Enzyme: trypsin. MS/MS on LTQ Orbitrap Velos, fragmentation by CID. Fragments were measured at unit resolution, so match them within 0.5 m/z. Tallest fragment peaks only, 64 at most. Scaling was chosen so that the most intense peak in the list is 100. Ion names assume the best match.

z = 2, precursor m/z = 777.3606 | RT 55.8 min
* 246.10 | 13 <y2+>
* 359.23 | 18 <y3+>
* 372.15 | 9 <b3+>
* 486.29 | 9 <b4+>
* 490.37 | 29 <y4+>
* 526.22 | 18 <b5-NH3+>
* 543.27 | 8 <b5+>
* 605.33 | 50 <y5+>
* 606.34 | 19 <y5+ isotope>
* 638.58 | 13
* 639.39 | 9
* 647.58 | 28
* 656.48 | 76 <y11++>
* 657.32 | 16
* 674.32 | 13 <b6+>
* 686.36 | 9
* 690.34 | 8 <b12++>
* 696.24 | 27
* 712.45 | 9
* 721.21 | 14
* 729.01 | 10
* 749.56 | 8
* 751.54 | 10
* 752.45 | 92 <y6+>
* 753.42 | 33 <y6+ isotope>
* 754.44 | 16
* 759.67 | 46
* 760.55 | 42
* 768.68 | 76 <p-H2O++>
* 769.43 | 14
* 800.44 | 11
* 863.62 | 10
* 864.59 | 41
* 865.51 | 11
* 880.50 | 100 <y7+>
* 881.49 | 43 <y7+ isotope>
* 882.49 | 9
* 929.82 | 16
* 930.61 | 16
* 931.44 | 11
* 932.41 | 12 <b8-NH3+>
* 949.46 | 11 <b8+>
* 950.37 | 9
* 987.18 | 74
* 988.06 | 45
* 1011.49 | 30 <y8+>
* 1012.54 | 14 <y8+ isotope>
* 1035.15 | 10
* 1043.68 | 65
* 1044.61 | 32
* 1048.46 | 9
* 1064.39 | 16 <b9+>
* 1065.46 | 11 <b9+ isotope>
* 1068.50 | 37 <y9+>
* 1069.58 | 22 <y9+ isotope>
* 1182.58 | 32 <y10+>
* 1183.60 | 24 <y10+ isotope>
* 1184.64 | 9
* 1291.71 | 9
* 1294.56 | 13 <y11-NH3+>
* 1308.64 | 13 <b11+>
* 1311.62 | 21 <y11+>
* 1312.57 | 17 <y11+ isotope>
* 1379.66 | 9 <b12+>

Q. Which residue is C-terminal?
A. Arginine (R).

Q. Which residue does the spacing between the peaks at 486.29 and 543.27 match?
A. The distance between the peaks is 56.98, which fits the residue mass of glycine (G), 57.02.

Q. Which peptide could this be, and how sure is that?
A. {"LEENGMQFDMLAR": "99%"}

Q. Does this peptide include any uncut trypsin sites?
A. No missed sites.

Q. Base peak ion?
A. m/z 880.50, ion y7+, the last 7 residues (QFDMLAR), charge 1+.

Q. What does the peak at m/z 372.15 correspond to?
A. m/z 372.15 is assigned as b3+, that is, the first 3 residues (LEE), charge 1+.